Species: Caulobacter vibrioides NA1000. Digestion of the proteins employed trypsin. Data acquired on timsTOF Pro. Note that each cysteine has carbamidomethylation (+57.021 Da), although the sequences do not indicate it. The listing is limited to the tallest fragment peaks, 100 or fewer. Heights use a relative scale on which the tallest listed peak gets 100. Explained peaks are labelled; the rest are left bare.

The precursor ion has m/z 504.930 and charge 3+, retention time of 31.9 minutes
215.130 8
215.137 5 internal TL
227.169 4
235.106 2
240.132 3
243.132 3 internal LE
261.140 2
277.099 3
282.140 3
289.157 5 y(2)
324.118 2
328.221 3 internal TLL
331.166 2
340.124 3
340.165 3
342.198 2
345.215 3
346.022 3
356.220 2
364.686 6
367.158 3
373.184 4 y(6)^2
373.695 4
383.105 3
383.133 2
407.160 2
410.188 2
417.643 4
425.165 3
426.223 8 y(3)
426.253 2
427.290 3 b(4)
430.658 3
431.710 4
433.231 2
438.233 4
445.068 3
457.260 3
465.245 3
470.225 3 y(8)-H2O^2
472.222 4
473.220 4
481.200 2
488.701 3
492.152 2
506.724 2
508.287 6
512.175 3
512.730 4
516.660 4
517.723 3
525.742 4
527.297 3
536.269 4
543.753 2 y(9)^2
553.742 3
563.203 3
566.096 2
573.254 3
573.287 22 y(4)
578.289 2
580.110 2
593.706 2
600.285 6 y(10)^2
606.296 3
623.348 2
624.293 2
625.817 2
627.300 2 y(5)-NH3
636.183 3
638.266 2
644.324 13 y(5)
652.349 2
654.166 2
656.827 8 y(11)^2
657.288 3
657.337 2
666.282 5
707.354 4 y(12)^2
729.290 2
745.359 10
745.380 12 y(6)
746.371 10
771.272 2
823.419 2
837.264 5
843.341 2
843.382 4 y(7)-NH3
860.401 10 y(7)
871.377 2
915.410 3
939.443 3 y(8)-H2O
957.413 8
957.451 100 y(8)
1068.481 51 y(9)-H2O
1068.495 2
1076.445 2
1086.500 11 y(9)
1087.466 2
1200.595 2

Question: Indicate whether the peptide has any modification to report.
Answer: The answer is no.

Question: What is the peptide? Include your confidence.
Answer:
1. VTLLEPDTAFHNR (99%)

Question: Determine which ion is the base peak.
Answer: The peak at m/z 957.451 is the ion y(8), which here means the last 8 residues (PDTAFHNR), charge 1+.

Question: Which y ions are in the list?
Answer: y2, y3, y4, y5, y6, y7, y8, y9, y10, y11 and y12.